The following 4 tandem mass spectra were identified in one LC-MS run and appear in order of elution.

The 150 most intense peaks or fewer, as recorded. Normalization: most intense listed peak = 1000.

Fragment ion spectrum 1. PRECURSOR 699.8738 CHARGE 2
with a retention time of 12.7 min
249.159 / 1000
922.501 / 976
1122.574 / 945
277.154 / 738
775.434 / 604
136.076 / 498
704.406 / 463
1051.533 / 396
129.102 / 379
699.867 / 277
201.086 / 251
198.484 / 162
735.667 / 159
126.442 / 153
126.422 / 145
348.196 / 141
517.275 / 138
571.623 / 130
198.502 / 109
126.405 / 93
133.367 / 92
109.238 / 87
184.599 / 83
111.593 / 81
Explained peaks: 129.102 -> y1-H2O; 136.076 -> Y immonium; 201.086 -> internal AE; 249.159 -> a2; 277.154 -> b2; 348.196 -> b3; 517.275 -> y9-H2O²⁺; 699.867 -> precursor²⁺; 704.406 -> y6; 775.434 -> y7; 922.501 -> y8; 1051.533 -> y9; 1122.574 -> y10
Top hit: YLAEFASGEKRK (probable)
Formula: C63H99N17O19; Backbone bonds with an ion: 5 of 11; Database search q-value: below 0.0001; Residues the ladder does not order: Y1-L2, S7-K12

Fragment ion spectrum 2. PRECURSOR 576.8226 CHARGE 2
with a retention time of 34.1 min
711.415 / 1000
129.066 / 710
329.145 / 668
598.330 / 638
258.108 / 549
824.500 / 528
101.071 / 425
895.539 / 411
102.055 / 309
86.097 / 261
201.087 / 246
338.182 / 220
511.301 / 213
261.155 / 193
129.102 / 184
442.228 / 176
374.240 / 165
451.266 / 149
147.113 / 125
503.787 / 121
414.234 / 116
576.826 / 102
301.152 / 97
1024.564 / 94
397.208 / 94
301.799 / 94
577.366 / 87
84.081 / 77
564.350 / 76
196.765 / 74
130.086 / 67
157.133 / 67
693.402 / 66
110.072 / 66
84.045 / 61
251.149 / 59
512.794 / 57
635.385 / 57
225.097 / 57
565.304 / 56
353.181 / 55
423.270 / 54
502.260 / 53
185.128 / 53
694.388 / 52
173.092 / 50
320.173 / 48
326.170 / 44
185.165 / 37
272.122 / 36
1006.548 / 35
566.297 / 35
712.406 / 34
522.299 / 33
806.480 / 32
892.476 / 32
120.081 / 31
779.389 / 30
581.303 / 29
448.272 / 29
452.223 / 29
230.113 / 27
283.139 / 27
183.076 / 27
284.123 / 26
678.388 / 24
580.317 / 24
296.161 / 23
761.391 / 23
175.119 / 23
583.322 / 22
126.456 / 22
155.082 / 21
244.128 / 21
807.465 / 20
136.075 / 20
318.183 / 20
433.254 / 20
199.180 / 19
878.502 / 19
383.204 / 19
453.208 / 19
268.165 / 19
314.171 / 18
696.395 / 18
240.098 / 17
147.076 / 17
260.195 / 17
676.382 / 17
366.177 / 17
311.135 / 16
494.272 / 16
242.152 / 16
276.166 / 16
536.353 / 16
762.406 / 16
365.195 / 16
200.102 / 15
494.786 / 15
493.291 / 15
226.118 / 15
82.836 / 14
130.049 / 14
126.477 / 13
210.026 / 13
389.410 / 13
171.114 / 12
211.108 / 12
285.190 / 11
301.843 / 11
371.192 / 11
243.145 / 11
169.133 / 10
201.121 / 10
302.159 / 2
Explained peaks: 84.045 -> E-H2O immonium; 84.081 -> K-NH3 immonium; 86.097 -> L/I immonium; 101.071 -> a2; 102.055 -> E immonium; 110.072 -> H immonium; 129.066 -> b2; 129.102 -> y1-H2O; 130.086 -> y1-NH3; 147.113 -> y1; 157.133 -> internal AI-CO; 173.092 -> internal AE-CO; 183.076 -> internal AE-H2O; 185.128 -> internal AI; 201.087 -> internal AE; 225.097 -> internal SH; 230.113 -> a3; 240.098 -> b3-H2O; 243.145 -> y2-H2O; 244.128 -> y2-NH3; 251.149 -> internal HL; 258.108 -> b3; 261.155 -> y2; 272.122 -> internal AEA; 296.161 -> internal EAI-H2O; 301.152 -> a4; 302.159 -> a4 13C; 311.135 -> b4-H2O; 314.171 -> internal EAI; 320.173 -> internal LSH-H2O; 329.145 -> b4; 338.182 -> internal LSH; 365.195 -> internal HLN; 374.240 -> y3; 414.234 -> a5; 442.228 -> b5; 448.272 -> y8²⁺; 451.266 -> internal ILSH; 452.223 -> internal SHLN; 493.291 -> y4-H2O; 494.272 -> y4-NH3; 503.787 -> y9-H2O²⁺; 511.301 -> y4; 512.794 -> y9²⁺; 576.826 -> precursor²⁺; 580.317 -> y5-H2O; 581.303 -> y5-NH3; 598.330 -> y5; 693.402 -> y6-H2O; 694.388 -> y6-NH3; 711.415 -> y6; 761.391 -> b8-H2O; 806.480 -> y7-H2O; 807.465 -> y7-NH3; 824.500 -> y7; 878.502 -> y8-NH3; 895.539 -> y8
Top hit: GAEAILSHLNK (confident)
Formula: C50H85N15O16; Backbone bonds with an ion: 9 of 10; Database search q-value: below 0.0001; Residues the ladder does not order: G1-A2

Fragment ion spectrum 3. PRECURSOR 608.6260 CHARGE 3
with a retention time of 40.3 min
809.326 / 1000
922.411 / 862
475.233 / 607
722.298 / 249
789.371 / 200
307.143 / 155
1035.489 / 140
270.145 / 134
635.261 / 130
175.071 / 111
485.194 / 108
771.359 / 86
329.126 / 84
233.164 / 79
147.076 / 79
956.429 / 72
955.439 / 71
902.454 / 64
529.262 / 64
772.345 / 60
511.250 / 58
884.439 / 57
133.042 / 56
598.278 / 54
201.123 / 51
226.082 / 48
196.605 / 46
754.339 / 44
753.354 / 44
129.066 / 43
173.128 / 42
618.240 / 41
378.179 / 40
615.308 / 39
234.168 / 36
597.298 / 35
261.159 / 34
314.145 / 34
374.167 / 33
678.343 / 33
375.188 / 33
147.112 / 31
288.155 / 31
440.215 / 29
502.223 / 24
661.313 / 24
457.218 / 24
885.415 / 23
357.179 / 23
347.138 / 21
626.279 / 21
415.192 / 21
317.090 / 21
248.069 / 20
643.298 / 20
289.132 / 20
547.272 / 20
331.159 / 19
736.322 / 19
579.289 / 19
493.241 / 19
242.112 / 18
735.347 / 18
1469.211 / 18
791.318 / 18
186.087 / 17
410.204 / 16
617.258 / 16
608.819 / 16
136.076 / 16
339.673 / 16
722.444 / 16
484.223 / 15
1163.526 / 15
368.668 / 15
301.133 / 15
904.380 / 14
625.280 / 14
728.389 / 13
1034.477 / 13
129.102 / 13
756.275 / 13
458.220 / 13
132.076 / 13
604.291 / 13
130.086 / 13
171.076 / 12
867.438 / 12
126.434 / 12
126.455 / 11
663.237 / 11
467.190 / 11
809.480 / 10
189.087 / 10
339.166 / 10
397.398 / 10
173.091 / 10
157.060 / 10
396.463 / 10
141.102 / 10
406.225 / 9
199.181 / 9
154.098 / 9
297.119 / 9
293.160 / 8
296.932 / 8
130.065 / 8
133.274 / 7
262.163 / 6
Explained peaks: 129.102 -> y1-H2O; 130.086 -> y1-NH3; 133.042 -> C(cam) immonium; 147.076 -> a2; 147.112 -> y1; 157.060 -> b2-H2O; 171.076 -> internal ST-H2O; 173.091 -> internal TA; 173.128 -> internal SL-CO; 175.071 -> b2; 186.087 -> internal AN; 189.087 -> internal ST; 201.123 -> internal SL; 248.069 -> internal SC[+57.0215]; 270.145 -> b3-H2O; 288.155 -> b3; 289.132 -> y2-H2O; 307.143 -> y2; 314.145 -> internal ANQ; 329.126 -> internal C[+57.0215]PA; 357.179 -> b4-H2O; 374.167 -> internal STAN; 375.188 -> b4; 378.179 -> y3; 415.192 -> internal TANQ; 475.233 -> y4; 529.262 -> b6-H2O; 547.272 -> b6; 618.240 -> y5-NH3; 635.261 -> y5; 643.298 -> b7-H2O; 661.313 -> b7; 722.298 -> y6; 771.359 -> b8-H2O; 772.345 -> b8-NH3; 789.371 -> b8; 791.318 -> y7-H2O; 809.326 -> y7; 884.439 -> b9-H2O; 902.454 -> b9; 922.411 -> y8; 1035.489 -> y9
Top hit: SSLSTANQIISSC[+57.0215]PAC[+57.0215]K (confident)
Formula: C73H126N22O28S2; Backbone bonds with an ion: 14 of 16; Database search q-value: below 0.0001; Residues the ladder does not order: T5-A6

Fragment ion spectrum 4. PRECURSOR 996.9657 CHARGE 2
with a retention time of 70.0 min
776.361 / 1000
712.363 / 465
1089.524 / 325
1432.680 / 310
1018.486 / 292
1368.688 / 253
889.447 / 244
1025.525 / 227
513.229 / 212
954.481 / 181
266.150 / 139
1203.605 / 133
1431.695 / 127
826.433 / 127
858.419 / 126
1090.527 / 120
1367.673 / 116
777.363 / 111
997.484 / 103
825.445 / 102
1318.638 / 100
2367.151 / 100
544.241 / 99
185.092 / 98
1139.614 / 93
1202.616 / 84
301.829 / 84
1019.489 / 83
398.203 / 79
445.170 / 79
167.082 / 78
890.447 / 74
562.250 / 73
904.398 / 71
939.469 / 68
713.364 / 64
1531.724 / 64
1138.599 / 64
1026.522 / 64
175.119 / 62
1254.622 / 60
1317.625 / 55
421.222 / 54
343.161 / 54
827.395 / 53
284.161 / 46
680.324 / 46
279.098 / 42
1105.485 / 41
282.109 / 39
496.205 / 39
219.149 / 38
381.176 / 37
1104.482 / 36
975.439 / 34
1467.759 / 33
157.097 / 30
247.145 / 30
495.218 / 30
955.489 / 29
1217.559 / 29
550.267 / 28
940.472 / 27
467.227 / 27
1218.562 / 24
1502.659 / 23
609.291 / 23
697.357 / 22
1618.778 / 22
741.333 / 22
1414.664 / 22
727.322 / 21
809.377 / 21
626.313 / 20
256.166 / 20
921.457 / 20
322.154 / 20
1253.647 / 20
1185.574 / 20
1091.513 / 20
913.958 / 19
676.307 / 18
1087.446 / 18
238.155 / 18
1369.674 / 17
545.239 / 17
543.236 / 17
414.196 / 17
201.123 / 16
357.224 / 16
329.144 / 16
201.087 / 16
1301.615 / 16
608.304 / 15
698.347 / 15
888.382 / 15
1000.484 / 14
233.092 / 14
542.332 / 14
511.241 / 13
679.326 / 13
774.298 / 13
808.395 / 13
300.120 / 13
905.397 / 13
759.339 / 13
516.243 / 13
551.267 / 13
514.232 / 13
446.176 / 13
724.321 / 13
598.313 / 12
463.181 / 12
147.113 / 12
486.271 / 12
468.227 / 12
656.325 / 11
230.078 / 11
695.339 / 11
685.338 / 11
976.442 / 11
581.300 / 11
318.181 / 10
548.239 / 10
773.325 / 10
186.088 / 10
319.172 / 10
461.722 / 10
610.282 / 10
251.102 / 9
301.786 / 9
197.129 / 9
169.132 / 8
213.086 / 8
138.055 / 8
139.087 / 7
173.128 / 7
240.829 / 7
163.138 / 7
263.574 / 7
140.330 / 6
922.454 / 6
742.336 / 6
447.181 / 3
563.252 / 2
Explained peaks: 175.119 -> y1; 251.102 -> a2; 266.150 -> internal PSV-H2O; 279.098 -> b2; 282.109 -> internal DPS-H2O; 284.161 -> internal PSV; 300.120 -> internal DPS; 322.154 -> y2; 329.144 -> internal VND; 343.161 -> internal NDL; 357.224 -> y3-CH4SO; 398.203 -> internal PSVN; 414.196 -> internal NDLA; 421.222 -> y3; 445.170 -> b4-H2O; 446.176 -> b4-H2O 13C; 447.181 -> b4-H2O 13C2; 463.181 -> b4; 513.229 -> internal PSVND; 514.232 -> internal PSVND 13C; 544.241 -> b5-H2O; 550.267 -> y4; 551.267 -> y4 13C; 562.250 -> b5; 563.252 -> b5 13C; 626.313 -> internal PSVNDL; 712.363 -> y6-CH4SO; 713.364 -> y6-CH4SO 13C; 759.339 -> y6-NH3; 774.298 -> b7-NH3; 776.361 -> y6; 777.363 -> y6 13C; 825.445 -> y7-CH4SO; 889.447 -> y7; 890.447 -> y7 13C; 904.398 -> b8; 905.397 -> b8 13C; 954.481 -> y8-CH4SO; 955.489 -> y8-CH4SO 13C; 975.439 -> b9; 976.442 -> b9 13C; 1000.484 -> y8-H2O; 1018.486 -> y8; 1019.489 -> y8 13C; 1025.525 -> y9-CH4SO; 1026.522 -> y9-CH4SO 13C; 1087.446 -> b10-NH3; 1089.524 -> y9; 1090.527 -> y9 13C; 1104.482 -> b10; 1105.485 -> b10 13C; 1185.574 -> y10-NH3; 1202.616 -> y10; 1217.559 -> b11; 1218.562 -> b11 13C; 1317.625 -> y11; 1367.673 -> y12-CH4SO; 1414.664 -> y12-NH3
Top hit: YDPSVNDLAEIPEEVM[+15.9949]R (confident)
Formula: C85H133N21O32S; Backbone bonds with an ion: 13 of 16; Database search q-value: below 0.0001; Residues the ladder does not order: Y1-D2, P3-S4, P12-E13

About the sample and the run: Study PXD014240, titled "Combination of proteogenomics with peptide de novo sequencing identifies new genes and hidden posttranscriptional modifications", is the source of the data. Taxon: Sordaria macrospora. Experimental condition: strain: R19027 (wild type); genotype: wild type; genome: PRJNA391581; material: mycelium; time: 7 days; medium: BMM liquid medium; method: trypsin digestion, pH 8. Digestion of the proteins employed trypsin.